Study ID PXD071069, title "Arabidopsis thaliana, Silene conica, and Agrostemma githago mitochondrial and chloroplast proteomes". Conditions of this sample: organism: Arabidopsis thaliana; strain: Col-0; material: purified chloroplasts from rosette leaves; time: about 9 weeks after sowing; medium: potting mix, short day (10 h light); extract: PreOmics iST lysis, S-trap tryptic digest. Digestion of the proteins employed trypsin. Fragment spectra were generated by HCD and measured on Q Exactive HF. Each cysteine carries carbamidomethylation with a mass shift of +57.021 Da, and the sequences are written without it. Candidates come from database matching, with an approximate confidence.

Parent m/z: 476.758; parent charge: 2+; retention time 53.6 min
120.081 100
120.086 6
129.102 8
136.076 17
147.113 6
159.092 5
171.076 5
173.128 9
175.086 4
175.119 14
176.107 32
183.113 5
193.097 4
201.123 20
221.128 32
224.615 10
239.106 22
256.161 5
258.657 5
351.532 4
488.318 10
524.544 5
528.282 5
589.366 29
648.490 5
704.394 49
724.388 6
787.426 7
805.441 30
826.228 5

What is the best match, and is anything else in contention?
FTDTSLIR (very high)

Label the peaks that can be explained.
120.081 (Imm-F); 173.128 (int(SL-CO)); 175.119 (y1); 183.113 (int(SL-H2O)); 201.123 (int(SL)); 221.128 (a2); 488.318 (y4); 589.366 (y5); 704.394 (y6); 787.426 (y7-H2O); 805.441 (y7)

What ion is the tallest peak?
The ion at m/z 120.081 is Imm-F, corresponding to the immonium ion of phenylalanine.

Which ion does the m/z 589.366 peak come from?
m/z 589.366: y5, the last 5 residues (TSLIR), charge 1+.

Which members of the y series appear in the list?
y1, y4, y5, y6 and y7.

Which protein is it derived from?
Protein ABCI7, chloroplastic (ABCI7, Q9LQK7, Arabidopsis thaliana), residues 93 to 100; number of other genes with the same peptide: 2.